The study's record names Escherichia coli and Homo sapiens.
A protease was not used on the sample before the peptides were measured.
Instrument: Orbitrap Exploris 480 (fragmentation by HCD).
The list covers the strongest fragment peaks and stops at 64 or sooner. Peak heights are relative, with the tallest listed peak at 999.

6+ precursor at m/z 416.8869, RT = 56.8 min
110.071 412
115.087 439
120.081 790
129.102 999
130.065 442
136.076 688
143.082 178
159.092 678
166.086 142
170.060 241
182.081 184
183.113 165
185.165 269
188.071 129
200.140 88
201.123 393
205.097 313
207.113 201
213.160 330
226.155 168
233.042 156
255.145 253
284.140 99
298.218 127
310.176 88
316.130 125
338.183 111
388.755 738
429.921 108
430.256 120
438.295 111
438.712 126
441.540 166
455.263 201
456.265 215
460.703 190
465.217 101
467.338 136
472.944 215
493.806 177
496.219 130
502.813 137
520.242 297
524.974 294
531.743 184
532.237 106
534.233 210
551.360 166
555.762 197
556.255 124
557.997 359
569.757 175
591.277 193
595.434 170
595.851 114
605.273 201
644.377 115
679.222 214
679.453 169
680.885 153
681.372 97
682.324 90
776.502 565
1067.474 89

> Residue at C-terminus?
Tyrosine, symbol Y.

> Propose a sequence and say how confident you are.
AAYGHFGRDSFPWEVPKKLKY - almost certain

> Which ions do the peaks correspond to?
immonium H 110.071 | a2 115.087 | immonium F 120.081 | immonium Y 136.076 | b2 143.082 | immonium W 159.092 | y1 182.081 | int(FG) 205.097 | int(PK) 226.155 | int(PW) 284.140 | y2 310.176 | int(WE) 316.130 | y6^2+ 388.755 | y10^3+ 429.921 | y10^3+ M+1 430.256 | y7^2+ 438.295 | int(PKKL) 467.338 | y8-H2O^2+ 493.806 | y8^2+ 502.813 | b10^2+ 531.743 | y4 551.360 | int(PKKLK) 595.434 | y9^2+ 595.851 | b11^2+ 605.273 | y10^2+ 644.377 | y5 679.453 | y6 776.502

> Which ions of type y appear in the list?
y1, y2, y4, y5, y6, y7, y8, y9 and y10.

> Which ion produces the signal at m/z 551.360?
The m/z 551.360 peak is y4, meaning the last 4 residues (KLKY), charge 1+.

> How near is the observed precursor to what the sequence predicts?
That is an error of +1.1 ppm, since the calculated m/z is 416.8864.

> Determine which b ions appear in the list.
b2, b10 and b11.